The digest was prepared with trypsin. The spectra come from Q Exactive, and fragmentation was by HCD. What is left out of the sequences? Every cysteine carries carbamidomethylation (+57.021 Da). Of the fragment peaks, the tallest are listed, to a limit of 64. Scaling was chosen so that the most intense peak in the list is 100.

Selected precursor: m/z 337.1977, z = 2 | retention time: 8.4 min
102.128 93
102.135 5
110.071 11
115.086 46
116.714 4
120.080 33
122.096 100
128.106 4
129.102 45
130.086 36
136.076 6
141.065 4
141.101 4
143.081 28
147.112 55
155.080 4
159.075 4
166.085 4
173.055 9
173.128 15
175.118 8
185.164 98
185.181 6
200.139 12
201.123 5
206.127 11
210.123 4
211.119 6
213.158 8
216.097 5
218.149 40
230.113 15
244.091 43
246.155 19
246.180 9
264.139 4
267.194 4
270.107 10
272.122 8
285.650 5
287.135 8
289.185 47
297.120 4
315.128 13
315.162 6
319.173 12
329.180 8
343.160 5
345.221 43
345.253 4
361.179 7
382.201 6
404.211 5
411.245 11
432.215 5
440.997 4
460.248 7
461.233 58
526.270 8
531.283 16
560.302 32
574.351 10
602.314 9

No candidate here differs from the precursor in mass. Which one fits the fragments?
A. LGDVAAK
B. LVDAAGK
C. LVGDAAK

C; LVGDAAK.

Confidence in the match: secure, 99%
Assignments:
129.102  y1-H2O
130.086  y1-NH3
147.112  y1
185.164  a2
200.139  y2-H2O
201.123  y2-NH3
213.158  b2
218.149  y2
244.091  internal GDA
272.122  internal VGD
289.185  y3
315.128  internal GDAA
343.160  internal VGDA
404.211  y4
461.233  y5
560.302  y6